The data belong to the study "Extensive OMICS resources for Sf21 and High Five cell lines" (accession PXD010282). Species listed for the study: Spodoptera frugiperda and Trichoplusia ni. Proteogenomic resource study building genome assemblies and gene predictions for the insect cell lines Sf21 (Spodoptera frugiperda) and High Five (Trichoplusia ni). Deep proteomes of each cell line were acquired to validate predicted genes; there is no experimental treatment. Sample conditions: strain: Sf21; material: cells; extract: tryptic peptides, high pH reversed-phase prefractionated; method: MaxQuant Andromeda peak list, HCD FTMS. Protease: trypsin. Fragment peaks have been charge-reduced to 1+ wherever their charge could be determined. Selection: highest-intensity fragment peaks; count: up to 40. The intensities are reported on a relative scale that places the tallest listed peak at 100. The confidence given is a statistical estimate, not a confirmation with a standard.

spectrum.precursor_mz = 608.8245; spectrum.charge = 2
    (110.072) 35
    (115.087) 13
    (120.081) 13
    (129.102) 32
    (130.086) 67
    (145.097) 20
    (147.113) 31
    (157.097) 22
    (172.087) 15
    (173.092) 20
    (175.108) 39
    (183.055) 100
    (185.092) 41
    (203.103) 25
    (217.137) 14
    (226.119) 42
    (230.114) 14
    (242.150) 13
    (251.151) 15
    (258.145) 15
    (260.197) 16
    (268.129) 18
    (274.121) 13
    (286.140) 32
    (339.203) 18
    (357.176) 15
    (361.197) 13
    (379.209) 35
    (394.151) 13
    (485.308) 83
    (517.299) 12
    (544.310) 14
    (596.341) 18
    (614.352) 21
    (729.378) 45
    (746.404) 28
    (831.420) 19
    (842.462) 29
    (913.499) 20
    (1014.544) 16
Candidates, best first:
1. TTTAIDEPQLK (0.99)
Mods: none | Molecular formula: C52H89N13O20 | Monoisotopic mass: 1215.6347 Da | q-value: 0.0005 | Observed mass: 1215.634 Da
Annotation: 147.113: y1; 260.197: y2; 485.308: y4; 614.352: y5; 729.378: y6; 842.462: y7; 913.499: y8; 1014.544: y9; 203.103: b2; 129.102: y1-H2O; 130.086: y1-NH3; 596.341: y5-H2O; 185.092: b2-H2O; 286.140: b3-H2O; 357.176: b4-H2O; 175.108: a2; 145.097: internal-TA-CO; 173.092: internal-TA; 226.119: internal-PQ; 242.150: internal-QL; 339.203: internal-PQL